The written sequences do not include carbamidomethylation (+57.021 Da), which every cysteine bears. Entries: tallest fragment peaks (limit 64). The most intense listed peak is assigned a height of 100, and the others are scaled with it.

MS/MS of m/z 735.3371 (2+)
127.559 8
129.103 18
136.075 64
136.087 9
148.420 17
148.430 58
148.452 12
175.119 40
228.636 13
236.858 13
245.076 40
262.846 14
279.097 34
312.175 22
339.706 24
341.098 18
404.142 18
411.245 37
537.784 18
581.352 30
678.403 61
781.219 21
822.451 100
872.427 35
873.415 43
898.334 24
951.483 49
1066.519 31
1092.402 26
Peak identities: 136.075 is Imm-Y; 175.119 is y1; 245.076 is DE internal; 279.097 is YD internal; 312.175 is y2; 339.706 is y6(2+); 404.142 is b3; 411.245 is y3; 581.352 is y5; 678.403 is y6; 822.451 is y8; 951.483 is y9; 1066.519 is y10
Best match: (-17.03)-QEYDESGPGIVHR
Probability: 0.99
Chemical formula: C63H92N18O23
Precursor error: +0.9 ppm
Share of listed intensity explained: 61%
Backbone bonds with an ion: 8 of 12
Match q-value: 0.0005
Stretches of unproven order: Q1-Y3, S6-G7, G9-I10

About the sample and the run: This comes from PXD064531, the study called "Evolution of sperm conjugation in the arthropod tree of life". Recorded for this sample: organism: Lepyronia quadrangularis; material: spermatostyles (pooled from several males); extract: SDS-PAGE gel slice, in-gel tryptic digest; fraction: gel slice 4. The protease here was trypsin. Measured on Orbitrap Fusion Lumos.